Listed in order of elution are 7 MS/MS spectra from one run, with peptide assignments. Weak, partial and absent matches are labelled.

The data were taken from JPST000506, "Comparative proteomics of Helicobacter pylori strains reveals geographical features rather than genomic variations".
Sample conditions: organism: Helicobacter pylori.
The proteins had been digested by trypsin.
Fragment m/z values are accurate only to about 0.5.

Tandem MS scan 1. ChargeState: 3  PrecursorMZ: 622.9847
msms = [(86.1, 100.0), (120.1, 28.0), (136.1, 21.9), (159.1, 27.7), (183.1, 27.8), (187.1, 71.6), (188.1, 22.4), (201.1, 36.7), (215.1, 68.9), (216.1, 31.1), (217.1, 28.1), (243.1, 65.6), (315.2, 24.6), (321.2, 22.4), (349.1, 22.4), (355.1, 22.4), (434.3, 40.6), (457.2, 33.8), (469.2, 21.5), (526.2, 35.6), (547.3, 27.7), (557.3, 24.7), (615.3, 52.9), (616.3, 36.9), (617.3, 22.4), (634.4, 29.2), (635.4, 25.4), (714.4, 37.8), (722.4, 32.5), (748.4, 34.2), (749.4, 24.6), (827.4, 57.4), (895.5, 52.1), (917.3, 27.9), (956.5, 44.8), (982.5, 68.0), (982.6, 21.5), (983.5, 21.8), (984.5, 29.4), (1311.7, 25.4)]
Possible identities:
- DVLEVSQ(+0.98)LSFNSILSSK - 50%
- DVLEVSQLSFNSILSSK as its M+1 isotope - 25%
Labelled peaks, taking the likeliest candidate: 86.1 [immonium L/I]; 187.1 [a2]; 215.1 [b2]; 982.5 [y9]; 827.4 [y15^2]; 615.3 [a6]; 895.5 [y8]; 434.3 [y4]; 748.4 [y7]; 457.2 [b4]; 634.4 [y6]; 120.1 [immonium F]; 547.3 [y5]; 1311.7 [y12]; 321.2 [y3]

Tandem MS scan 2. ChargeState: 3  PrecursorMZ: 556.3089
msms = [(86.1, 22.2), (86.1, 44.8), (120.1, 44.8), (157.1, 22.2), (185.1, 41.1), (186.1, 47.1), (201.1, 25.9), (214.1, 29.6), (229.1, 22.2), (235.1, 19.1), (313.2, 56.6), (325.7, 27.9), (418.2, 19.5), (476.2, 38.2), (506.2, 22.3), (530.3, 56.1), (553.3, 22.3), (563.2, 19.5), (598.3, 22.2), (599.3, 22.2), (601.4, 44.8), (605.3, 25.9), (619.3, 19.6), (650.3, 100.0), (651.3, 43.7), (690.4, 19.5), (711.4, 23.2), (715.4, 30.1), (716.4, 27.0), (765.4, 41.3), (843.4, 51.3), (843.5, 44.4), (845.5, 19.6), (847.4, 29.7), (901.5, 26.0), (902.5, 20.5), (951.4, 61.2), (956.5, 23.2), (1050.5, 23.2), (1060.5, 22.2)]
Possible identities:
- ALN(+0.98)ALNIIGANALELR - 35%
- ALNALN(+0.98)IIGANALELR - 10%
Labelled peaks, taking the likeliest candidate: 530.3 [y4]; 843.4 [y8]; 186.1 [b4^2]; 86.1 [immonium L/I]; 601.4 [y5]; 185.1 [b2]; 715.4 [y6]; 711.4 [b7]; 956.5 [y9]; 157.1 [a2 or y1-H2O]; 598.3 [b6]; 690.4 [b14^2]

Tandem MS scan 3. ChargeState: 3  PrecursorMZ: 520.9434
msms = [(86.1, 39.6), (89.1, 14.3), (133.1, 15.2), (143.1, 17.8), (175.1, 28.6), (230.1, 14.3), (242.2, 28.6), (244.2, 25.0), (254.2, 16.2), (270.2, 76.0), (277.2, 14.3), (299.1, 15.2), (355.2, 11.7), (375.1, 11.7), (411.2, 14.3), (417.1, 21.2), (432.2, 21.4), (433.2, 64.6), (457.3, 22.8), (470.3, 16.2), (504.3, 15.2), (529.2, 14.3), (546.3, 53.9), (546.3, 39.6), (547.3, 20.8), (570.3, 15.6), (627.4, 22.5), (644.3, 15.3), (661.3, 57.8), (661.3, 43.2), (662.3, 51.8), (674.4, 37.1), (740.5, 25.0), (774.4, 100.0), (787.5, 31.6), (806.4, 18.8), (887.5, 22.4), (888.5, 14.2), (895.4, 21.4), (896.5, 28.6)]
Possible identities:
- (+57.02)-IVYLQILDNAWR - 75%
Labelled peaks: 774.4 [y6]; 270.2 [b2]; 433.2 [b3]; 661.3 [y5]; 546.3 [y4]; 86.1 [immonium L/I]; 674.4 [b5]; 787.5 [b6]; 175.1 [y1]; 242.2 [a2]; 887.5 [y7]; 432.2 [y3]; 143.1 [a1]; 644.3 [y5-NH3]; 888.5 [y7 iso1]

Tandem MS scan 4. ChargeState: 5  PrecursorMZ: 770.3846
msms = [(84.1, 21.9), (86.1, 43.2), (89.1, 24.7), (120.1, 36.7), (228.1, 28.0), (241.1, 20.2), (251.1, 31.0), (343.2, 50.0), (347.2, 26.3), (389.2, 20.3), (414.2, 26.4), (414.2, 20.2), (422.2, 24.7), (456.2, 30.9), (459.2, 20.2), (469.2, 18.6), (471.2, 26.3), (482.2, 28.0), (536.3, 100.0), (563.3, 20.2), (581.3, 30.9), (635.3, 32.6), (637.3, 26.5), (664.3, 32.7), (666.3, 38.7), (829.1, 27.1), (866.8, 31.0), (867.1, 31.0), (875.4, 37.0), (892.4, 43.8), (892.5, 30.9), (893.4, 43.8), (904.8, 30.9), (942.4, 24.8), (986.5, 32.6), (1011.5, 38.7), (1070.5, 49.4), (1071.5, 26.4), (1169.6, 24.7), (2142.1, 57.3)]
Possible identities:
- IHDLGVQEFVIINDLALGHDASIIH(+57.02)SFSADSESLK - 10%
- IHDLGVQEFVIINDLALGH(+57.02)DASIIHSFSADSESLK - 10%
- IHDLGVQEFVIINDLALGHDASIIHSFSAD(+57.02)SESLK - 10%
Labelled peaks, taking the likeliest candidate: 536.3 [b5]; 2142.1 [y20]; 1070.5 [y10]; 892.4 [b8]; 86.1 [immonium L/I]; 1011.5 [a9]; 875.4 [b8-NH3]; 120.1 [immonium F]; 986.5 [y27^3]; 635.3 [b6]; 251.1 [b2]; 866.8 [y24^3]; 829.1 [y23^3]; 347.2 [y3]; 942.4 [y17-NH3^2 or y17-H2O^2]; 459.2 [y4-NH3]; 563.3 [y5]

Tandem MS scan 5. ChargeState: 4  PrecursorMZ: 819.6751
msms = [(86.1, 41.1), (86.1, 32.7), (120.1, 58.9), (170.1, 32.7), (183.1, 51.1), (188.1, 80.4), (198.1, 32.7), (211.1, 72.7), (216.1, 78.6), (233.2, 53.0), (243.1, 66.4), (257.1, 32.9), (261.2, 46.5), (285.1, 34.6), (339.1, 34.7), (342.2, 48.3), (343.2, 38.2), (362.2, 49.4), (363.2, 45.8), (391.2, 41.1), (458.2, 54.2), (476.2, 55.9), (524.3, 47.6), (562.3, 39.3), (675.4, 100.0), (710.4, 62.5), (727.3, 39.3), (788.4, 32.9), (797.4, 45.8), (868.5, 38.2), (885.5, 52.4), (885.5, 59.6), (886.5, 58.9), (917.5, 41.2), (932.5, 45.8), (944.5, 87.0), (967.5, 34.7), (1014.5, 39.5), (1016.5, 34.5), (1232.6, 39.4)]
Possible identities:
- (+57.02)-SAFLEPISVHFHIGSQLLDLEPIIEASQK - 40%
Labelled peaks: 675.4 [y6]; 188.1 [a2]; 216.1 [b2]; 885.5 [y8]; 120.1 [immonium F]; 476.2 [b4]; 458.2 [b4-H2O]; 362.2 [y3]; 797.4 [b14^2 or b7-H2O]; 86.1 [immonium L/I]; 1014.5 [y9]; 562.3 [y5]; 257.1 [y2-H2O]; 788.4 [y7]; 198.1 [b2-H2O]

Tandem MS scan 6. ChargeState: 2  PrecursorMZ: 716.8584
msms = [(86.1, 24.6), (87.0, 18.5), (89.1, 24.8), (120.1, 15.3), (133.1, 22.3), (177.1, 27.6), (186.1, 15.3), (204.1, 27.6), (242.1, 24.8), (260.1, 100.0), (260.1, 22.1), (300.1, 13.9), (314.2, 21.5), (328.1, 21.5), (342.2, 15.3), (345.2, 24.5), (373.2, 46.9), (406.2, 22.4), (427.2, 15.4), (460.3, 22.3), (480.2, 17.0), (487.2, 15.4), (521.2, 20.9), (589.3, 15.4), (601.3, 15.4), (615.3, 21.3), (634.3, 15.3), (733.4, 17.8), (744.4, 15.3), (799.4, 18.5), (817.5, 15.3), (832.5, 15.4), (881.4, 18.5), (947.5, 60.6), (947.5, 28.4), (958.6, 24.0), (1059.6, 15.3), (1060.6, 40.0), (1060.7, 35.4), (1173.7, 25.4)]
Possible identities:
- SGDLIDVVLDMAK(+57.02) - 50%
- SGDLIDVVLDM(+57.02)AK - 20%
Labelled peaks, taking the likeliest candidate: 260.1 [b3]; 947.5 [y8]; 373.2 [b4]; 1060.6 [y9]; 204.1 [y1]; 1173.7 [y10]; 242.1 [b3-H2O]; 86.1 [immonium L/I]; 345.2 [a4]; 406.2 [y3]; 521.2 [y4]; 799.4 [b8]; 733.4 [y6]; 832.5 [y7]; 601.3 [b6]; 186.1 [y1-H2O]; 634.3 [y5]

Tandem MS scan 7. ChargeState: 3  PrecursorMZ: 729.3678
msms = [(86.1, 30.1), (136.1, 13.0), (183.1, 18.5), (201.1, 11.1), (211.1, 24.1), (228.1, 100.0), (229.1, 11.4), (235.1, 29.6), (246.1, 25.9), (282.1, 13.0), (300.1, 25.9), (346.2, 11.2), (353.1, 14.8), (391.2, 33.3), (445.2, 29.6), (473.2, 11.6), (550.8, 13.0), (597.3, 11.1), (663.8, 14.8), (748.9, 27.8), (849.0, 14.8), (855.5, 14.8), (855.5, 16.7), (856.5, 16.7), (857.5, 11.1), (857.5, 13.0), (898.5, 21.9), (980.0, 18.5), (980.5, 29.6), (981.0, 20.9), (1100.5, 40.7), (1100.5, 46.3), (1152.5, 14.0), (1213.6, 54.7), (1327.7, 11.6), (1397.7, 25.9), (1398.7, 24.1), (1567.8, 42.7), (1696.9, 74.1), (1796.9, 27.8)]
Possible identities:
- LNYVEAVALISAHIM(+57.02)EEAR - 45%
- LNYVEAVALISAH(+57.02)IMEEAR - 20%
Labelled peaks, taking the likeliest candidate: 228.1 [b2]; 1696.9 [y15]; 1213.6 [y10]; 1100.5 [y9]; 1567.8 [y14]; 391.2 [b3]; 86.1 [immonium L/I]; 748.9 [y13^2]; 246.1 [y2]; 1397.7 [y12]; 211.1 [b2-NH3]; 1398.7 [y12 iso1]; 898.5 [y16^2]; 980.0 [y17^2]; 663.8 [y11^2]; 849.0 [y15^2]; 550.8 [y9^2]; 136.1 [immonium Y]; 473.2 [b4-NH3]